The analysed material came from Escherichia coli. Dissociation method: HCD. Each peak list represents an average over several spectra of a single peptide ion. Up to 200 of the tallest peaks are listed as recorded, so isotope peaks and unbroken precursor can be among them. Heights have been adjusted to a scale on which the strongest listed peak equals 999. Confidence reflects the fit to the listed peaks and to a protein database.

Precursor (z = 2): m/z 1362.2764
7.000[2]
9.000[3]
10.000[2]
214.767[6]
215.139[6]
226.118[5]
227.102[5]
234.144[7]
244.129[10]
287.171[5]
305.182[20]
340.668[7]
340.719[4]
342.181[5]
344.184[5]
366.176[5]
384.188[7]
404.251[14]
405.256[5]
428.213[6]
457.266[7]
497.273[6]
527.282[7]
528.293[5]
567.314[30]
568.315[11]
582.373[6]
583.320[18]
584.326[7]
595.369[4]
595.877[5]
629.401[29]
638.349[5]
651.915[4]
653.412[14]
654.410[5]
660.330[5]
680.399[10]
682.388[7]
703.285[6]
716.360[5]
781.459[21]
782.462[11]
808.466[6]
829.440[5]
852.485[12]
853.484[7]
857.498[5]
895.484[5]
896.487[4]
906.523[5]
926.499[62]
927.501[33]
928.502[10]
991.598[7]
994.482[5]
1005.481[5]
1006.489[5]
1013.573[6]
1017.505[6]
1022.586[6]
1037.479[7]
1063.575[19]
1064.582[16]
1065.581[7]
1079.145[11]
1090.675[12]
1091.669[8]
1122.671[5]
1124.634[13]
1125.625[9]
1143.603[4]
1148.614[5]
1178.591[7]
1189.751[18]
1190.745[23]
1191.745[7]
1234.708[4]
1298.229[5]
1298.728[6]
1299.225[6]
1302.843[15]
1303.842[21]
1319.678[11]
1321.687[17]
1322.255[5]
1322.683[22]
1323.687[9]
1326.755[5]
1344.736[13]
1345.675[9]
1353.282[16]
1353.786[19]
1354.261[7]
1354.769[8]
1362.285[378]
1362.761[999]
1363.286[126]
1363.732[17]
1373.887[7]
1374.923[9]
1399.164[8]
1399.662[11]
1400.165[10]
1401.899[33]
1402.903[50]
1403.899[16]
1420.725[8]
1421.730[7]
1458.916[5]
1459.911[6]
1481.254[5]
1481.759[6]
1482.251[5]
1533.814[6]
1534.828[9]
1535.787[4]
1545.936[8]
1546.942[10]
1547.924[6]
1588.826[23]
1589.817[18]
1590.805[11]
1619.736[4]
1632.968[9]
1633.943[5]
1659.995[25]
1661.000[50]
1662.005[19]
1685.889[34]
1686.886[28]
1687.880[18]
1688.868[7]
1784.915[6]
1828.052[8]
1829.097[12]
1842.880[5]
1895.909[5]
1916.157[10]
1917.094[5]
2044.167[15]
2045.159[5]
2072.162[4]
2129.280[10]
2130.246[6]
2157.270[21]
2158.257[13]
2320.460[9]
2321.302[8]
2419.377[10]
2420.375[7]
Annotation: 234.144 is y2 +SK | 305.182 is y3 +A | 404.251 is y4 +V | 567.314 is y5 +Y | 680.399 is y6 +I | 808.466 is y7 +Q | 895.484 is y8 +S | 1063.575 is y10 +PA | 1178.591 is y11 +N(+0.98) | 1322.683 is y13 +GS | 1534.828 is y15 +LV | 1633.943 is y16 +V | 1917.094 is y19 +LAV | 1234.708 is y25^2 | 582.373 is b6 | 653.412 is b7 +A | 991.598 is b11 | 1090.675 is b12 +V | 1189.751 is b13 +V | 1302.843 is b14 +L | 651.915 is b14^2 | 1401.899 is b15 +V | 1458.916 is b16 +G | 1545.936 is b17 +S | 1661.000 is b18 +N(+0.98) | 1829.097 is b20 +PA | 1916.157 is b21 +S | 2044.167 is b22 +Q | 1022.586 is b22^2 | 2157.270 is b23 +I | 1079.145 is b23^2 | 2419.377 is b25 +YV | 287.171 is y3-18 | 906.523 is b20-17^2 | 1013.573 is b22-18^2 | 1373.887 is a15 | 1632.968 is a18 | 1353.282 is precursor-18^2 | 1362.285 is precursor^2 | 226.118 is internal-APG | 244.129 is internal-VGS | 384.188 is internal-PASQ | 497.273 is internal-PASQI | 660.330 is internal-PASQIY | 405.256 is y4+i | 568.315 is y5+i | 654.410 is b7+i | 896.487 is y8+i | 1064.582 is y10+i | 1065.581 is y10+2i | 1091.669 is b12+i | 1190.745 is b13+i | 1191.745 is b13+2i | 1303.842 is b14+i | 1323.687 is y13+i | 1353.786 is precursor-18^2+i | 1402.903 is b15+i | 1403.899 is b15+2i | 1459.911 is b16+i | 1546.942 is b17+i | 1547.924 is b17+2i | 1662.005 is b18+i | 2045.159 is b22+i | 2158.257 is b23+i | 2420.375 is b25+i
Proposed sequence: IAAGLRAPGLAVVLVGSN(+0.98)PASQIYVASK, 0.99
PTMs: deamidation on N18; Calculated mass: 2722.5382 Da; Backbone bonds with an ion: 19 of 27; Residues whose order the peaks leave open: I1-A3, G4-R6, P8-G9, L10-A11, P19-A20, S27-K28